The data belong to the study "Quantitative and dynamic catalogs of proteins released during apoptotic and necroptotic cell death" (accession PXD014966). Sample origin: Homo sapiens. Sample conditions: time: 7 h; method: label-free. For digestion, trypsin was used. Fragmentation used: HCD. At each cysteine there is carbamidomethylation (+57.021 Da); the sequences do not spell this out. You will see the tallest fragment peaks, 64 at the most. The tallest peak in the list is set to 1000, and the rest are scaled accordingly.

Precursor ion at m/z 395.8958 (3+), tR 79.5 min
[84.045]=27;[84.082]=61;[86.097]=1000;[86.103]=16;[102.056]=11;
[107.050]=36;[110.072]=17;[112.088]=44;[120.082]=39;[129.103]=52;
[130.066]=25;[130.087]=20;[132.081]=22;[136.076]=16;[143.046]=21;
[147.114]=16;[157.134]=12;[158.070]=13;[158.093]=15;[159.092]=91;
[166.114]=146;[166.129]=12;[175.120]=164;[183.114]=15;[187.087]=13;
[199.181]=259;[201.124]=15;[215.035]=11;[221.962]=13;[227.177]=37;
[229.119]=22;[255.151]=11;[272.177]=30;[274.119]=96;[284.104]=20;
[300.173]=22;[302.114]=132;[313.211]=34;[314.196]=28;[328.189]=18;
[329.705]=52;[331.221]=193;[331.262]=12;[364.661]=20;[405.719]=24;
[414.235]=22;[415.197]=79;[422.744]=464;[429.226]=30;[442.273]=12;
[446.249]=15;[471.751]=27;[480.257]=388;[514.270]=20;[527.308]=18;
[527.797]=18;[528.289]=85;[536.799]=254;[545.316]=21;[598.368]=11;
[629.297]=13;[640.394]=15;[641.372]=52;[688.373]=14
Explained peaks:
mz,ion
175.12,y_1 +R
331.22,y_2 +R
166.11,y_2++
446.25,y_3 +D
545.32,y_4 +V
329.71,y_5++ +L
422.74,y_6++ +W
480.26,y_7++ +D
536.80,y_8++ +L
227.18,b_2 +LL
528.29,b_4 +DW
641.37,b_5 +L
158.09,y_1-NH3
313.21,y_2-H2O
314.20,y_2-NH3
429.23,y_3-NH3
527.31,y_4-H2O
640.39,y_5-H2O
414.24,y_6-NH3++
471.75,y_7-NH3++
527.80,y_8-H2O++
199.18,a_2
201.12,int(LD-CO)
229.12,int(LD)
272.18,int(WL-CO)
274.12,int(DW-CO)
300.17,int(WL)
302.11,int(DW)
328.19,int(LVD)
415.20,int(LDW)
514.27,int(DWLV)
86.10,L/I immonium
112.09,R-NH3 immonium
159.09,W immonium
Likeliest peptide: LLDWLVDRR
Match confidence: 0.99
Could also be: nothing close
Modifications: none
Elemental formula: C54H88N16O14
Theoretical neutral mass: 1184.6666 Da
Error: -0.9 ppm
Protein: CDK5 regulatory subunit-associated protein 3 (CDK5RAP3, Q96JB5)
Observed mass: 1184.666 Da